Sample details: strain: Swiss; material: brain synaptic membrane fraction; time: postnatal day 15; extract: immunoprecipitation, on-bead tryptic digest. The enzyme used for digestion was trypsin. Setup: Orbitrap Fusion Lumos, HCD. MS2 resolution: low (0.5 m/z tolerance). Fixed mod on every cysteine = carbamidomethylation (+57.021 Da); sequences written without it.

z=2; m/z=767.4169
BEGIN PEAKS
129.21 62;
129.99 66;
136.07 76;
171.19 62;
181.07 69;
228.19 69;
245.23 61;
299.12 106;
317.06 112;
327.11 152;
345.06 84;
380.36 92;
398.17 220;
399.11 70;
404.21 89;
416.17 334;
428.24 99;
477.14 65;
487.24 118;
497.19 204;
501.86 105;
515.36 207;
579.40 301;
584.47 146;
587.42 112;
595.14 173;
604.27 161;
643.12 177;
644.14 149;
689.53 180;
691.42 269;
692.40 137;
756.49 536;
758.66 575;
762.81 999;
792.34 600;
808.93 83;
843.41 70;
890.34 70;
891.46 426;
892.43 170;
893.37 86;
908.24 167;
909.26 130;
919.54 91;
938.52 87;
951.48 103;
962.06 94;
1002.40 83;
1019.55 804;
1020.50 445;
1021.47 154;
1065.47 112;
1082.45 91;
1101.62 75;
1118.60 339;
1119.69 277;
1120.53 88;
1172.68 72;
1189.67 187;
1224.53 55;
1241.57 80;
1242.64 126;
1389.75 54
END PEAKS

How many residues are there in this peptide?
A total of 15 residues.

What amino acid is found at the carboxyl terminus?
Lysine (K).

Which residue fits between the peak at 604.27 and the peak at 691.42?
For a gap of 87.15, the match is serine (S), with residue mass 87.03.

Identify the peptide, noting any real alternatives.
* VGSTAVQVTSAERTK (confidence 99%)

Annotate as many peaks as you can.
mz,ion
1019.55,y9
792.34,y7
758.66,precursor-18^2+
1020.50,y9 isotope
891.46,y8
1118.60,y10
416.17,b5
1119.69,y10 isotope
691.42,y6
398.17,b5-18
515.36,b6
497.19,b6-18
1189.67,y11
689.53,y13^2+
892.43,y8 isotope
604.27,y5
327.11,b4-18
692.40,y6 isotope
487.24,a6
404.21,y3
345.06,b4
1101.62,y10-17
1172.68,y11-17
399.11,b5-18 isotope
843.41,b9
129.99,y1-17

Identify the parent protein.
Neurofibromin (Nf1, Q04690), residues 1759 to 1773.

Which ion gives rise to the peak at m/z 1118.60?
You are looking at y10 at m/z 1118.60, which corresponds to the last 10 residues (VQVTSAERTK), charge 1+.

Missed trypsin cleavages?
1, namely after R13.

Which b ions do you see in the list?
b4, b5, b6 and b9.